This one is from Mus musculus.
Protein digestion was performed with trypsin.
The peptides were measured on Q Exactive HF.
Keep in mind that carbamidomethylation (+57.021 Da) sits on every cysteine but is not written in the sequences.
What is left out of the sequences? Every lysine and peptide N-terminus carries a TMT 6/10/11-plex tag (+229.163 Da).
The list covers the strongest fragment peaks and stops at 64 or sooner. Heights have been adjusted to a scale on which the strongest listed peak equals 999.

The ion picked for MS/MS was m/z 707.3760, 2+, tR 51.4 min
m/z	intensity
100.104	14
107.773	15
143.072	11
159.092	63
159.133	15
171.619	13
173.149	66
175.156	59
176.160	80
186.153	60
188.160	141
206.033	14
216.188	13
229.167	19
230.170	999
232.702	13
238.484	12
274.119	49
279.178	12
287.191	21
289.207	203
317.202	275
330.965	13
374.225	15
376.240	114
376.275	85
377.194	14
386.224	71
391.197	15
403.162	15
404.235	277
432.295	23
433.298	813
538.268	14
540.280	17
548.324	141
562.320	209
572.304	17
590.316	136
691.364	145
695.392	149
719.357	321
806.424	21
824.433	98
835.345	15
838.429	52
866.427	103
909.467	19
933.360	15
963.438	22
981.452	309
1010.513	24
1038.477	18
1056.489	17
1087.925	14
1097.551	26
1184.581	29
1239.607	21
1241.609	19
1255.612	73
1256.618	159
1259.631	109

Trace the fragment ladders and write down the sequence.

Precursor m/z 707.3760, charge 2+, neutral mass 1412.737 Da.

Stepping through the y ions from the C-terminus, beginning from water plus a proton (19.018):
y1 376.275: +357.257 = K(+229.16)
y2 433.298: +57.023 = G
y3 548.324: +115.026 = D
y4 695.392: +147.068 = F
y5 824.433: +129.041 = E
y6 1010.513: +186.080 = W
y7 1097.551: +87.038 = S
Last y ion to MH+: 316.19 = S with the terminal +229.16

Stepping through the b ions from the N-terminus, beginning from a proton (1.007):
b1 317.202: +316.195 = S with the terminal +229.16
b2 404.235: +87.033 = S
b3 590.316: +186.081 = W
b4 719.357: +129.041 = E
b5 866.427: +147.070 = F
b6 981.452: +115.025 = D
b7 1038.477: +57.025 = G
Spacing between the final b ion and MH+ minus water: 357.26 = K(+229.16)

Peptide: SSWEFDGK | calculated mass: 1412.734 Da.

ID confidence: 0.99
Peaks accounted for:
159.09 Imm-W
230.17 tag ion
274.12 int SW
289.21 a1
317.20 b1
376.24 a2
376.28 y1
386.22 b2-18
403.16 int SWE
404.24 b2
433.30 y2
548.32 y3
562.32 a3
572.30 b3-18
590.32 b3
691.36 a4
695.39 y4
719.36 b4
806.42 y5-18
824.43 y5
838.43 a5
866.43 b5
963.44 b6-18
981.45 b6
1010.51 y6
1038.48 b7
1097.55 y7